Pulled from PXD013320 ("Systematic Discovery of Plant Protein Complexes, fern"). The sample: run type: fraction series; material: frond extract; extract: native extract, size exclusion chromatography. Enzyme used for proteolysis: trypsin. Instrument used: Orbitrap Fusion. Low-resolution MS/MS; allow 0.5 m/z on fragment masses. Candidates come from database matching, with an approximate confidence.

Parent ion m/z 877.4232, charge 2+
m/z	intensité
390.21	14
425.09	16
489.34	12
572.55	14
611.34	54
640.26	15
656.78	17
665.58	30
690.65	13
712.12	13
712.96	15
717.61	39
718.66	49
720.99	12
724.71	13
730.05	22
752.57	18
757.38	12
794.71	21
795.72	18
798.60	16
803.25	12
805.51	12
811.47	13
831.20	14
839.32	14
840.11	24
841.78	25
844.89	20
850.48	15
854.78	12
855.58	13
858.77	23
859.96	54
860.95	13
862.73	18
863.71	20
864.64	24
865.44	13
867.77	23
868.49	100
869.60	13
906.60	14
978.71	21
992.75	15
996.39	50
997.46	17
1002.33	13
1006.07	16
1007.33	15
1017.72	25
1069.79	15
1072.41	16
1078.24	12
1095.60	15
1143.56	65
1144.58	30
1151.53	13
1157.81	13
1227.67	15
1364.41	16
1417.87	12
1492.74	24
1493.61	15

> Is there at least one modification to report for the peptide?
Yes. Modification(s): cyclisation to pyroglutamate on the N-terminus.

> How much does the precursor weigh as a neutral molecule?
Result 1752.832 Da; calc: (m/z − 1.00728) × 2.

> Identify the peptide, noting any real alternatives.
* (pyro)-QEALWFQGGNLHQSR: 0.99

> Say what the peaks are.
- y3, 390.21
- y5, 640.26
- y7, 811.47
- y9, 996.39
- y10, 1143.56
- y10++, 572.55
- y11++, 665.58
- y13++, 757.38
- b5, 611.34
- b11, 1227.67
- b13, 1492.74
- y8-H2O, 850.48
- y9 isotope, 997.46
- y10 isotope, 1144.58
- b13 isotope, 1493.61